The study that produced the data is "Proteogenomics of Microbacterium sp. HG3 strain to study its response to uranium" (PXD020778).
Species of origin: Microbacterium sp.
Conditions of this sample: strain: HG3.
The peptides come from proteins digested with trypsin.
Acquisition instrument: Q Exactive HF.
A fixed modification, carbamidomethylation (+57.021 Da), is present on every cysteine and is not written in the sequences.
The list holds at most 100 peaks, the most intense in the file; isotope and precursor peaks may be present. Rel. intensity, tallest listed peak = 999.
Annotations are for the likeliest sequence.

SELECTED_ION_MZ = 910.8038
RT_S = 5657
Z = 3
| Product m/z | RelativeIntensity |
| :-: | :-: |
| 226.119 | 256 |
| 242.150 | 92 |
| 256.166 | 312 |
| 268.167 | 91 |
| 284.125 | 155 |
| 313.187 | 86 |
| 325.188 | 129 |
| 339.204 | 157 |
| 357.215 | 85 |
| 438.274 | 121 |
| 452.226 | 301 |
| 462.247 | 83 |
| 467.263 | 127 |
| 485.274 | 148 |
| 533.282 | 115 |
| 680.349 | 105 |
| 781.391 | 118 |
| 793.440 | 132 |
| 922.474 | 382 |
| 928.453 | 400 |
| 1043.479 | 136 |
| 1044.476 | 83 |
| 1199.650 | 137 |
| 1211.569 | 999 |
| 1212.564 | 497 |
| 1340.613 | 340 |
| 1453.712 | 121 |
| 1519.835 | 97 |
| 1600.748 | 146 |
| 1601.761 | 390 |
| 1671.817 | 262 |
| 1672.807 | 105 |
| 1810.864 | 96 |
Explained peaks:
y4: 452.226
y6: 680.349
y7: 781.391
y8: 928.453
y9: 1043.479
y11: 1211.569
y12: 1340.613
y13: 1453.712
y14: 1600.748
y15: 1671.817
b3: 256.166
b4: 357.215
b6: 485.274
b15: 1519.835
b4-H2O: 339.204
b6-H2O: 467.263
internal-AGI: 242.150
internal-GIP: 268.167
internal-PAD: 284.125
internal-PLN: 325.188
internal-IPLN: 438.274
internal-PLNH: 462.247
internal-PLNHA: 533.282
y9 13C: 1044.476
y11 13C: 1212.564
y15 13C: 1672.807
Potential peptides:
  ALATAGIPLNHAFLEPADFTVEGGYR	0.99
Chemical formula: C125H188N32O37; Precursor mass error: +3.0 ppm; Backbone bonds with an ion: 13 of 25; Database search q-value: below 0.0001; Stretches of unproven order: A1-A3, A5-G6, I7-H11, P16-A17, V21-E22, G23-R26